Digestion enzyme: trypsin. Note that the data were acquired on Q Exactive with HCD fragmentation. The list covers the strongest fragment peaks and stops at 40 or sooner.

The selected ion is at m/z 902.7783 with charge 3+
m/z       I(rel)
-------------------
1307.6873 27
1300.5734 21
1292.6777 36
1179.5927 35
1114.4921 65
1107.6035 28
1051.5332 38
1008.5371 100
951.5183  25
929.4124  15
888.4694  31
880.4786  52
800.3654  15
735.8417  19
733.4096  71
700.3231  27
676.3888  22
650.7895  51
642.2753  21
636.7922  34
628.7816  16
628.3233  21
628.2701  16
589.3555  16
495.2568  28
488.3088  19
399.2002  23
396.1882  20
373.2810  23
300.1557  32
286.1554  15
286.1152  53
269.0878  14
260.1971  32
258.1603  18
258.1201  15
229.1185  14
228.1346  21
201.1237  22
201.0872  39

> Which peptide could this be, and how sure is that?
NGNIYTHEGQWVAEVGAFGSTDLLK
P(correct): 0.99
Close rivals: n/a

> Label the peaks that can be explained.
1008.5371 [y10], 733.4096 [y7], 1114.4921 [b10], 286.1152 [b3], 880.4786 [y8], 650.7895 [b11(2+)], 201.0872 [int(AE)], 260.1971 [y2], 300.1557 [int(VAE)], 1107.6035 [y11], 700.3231 [b12(2+)], 1307.6873 [y13], 951.5183 [y9], 373.2810 [y3], 399.2002 [b4], 676.3888 [y6], 201.1237 [int(EV-28)], 1300.5734 [b11], 642.2753 [b11-17(2+)], 228.1346 [int(NI)], 735.8417 [b13(2+)], 488.3088 [y4], 258.1603 [int(WV-28)], 589.3555 [y5], 800.3654 [b7], 286.1554 [int(WV)], 929.4124 [b8], 258.1201 [a3], 229.1185 [int(EV)], 269.0878 [b3-17]

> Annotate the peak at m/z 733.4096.
m/z 733.4096 is labelled y7, which refers to the last 7 residues (GSTDLLK), charge 1+.

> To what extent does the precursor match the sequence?
The calculated m/z is 902.7768, so the error is +1.7 ppm.